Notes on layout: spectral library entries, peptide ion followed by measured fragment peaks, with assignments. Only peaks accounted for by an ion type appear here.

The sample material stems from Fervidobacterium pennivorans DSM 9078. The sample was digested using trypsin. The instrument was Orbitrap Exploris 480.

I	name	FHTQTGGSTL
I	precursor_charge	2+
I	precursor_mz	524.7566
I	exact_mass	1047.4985
m/e | intensity | assignment
:--- | :--- | :---
120.081 | 0.20 | immonium F
127.050 | 0.21 | internal GS-H2O
132.102 | 1.00 | y1
145.061 | 0.09 | internal GS
159.076 | 0.09 | internal TG
161.092 | 0.09 | internal ST-CO
171.076 | 0.21 | internal ST-H2O
189.087 | 0.13 | internal ST
215.139 | 0.27 | y2-H2O
230.113 | 0.12 | internal TQ
233.150 | 0.65 | y2
239.113 | 0.09 | internal HT
257.140 | 0.15 | a2
285.134 | 0.94 | b2
368.170 | 0.12 | b3-H2O
386.181 | 0.31 | b3
514.238 | 0.19 | b4
597.276 | 0.17 | b5-H2O
615.285 | 0.15 | b5
672.308 | 0.11 | b6
701.337 | 0.07 | a7
711.321 | 0.22 | b7-H2O
729.329 | 0.34 | b7
798.352 | 0.53 | b8-H2O
816.361 | 0.20 | b8
899.399 | 0.19 | b9-H2O
917.408 | 0.09 | b9
How sure: high

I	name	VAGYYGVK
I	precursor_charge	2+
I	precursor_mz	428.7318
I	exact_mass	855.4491
m/e | intensity | assignment
:--- | :--- | :---
129.102 | 1.00 | y1-H2O
130.086 | 0.19 | y1-NH3
136.076 | 0.40 | immonium Y
143.118 | 0.60 | a2
147.113 | 0.34 | y1
171.113 | 0.29 | b2
229.154 | 0.13 | y2-NH3
246.181 | 0.05 | y2
303.203 | 0.19 | y3
384.157 | 0.06 | internal GYY
441.178 | 0.11 | internal GYYG
466.266 | 0.15 | y4
629.328 | 0.05 | y5
686.350 | 0.38 | y6
757.388 | 0.50 | y7
How sure: high